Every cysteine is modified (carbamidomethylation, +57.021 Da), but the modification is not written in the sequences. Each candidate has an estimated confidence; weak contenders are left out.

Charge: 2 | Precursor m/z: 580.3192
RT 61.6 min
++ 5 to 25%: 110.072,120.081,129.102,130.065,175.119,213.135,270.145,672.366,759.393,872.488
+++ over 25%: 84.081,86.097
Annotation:
- y1, 175.119
- y6, 672.366
- y7, 759.393
- y8, 872.488
- b3-H2O, 270.145
- Imm-L/I, 86.097
Top hit: SSILSPTELGR
Confidence: highly likely, 90%
Elemental formula: C49H86N14O18
Theoretical neutral mass: 1158.6245 Da
Error: -0.5 ppm
Intensity explained: 65%
Bond coverage: 4 of 10
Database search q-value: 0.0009
Stretches of unproven order: S1-I3, P6-G10

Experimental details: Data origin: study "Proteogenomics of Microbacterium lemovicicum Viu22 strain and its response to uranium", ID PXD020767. The biological source of the sample is Microbacterium sp. LEw-1055. The sample: strain: Viu22. Peptides were produced with trypsin as the protease. MS instrument: Q Exactive HF.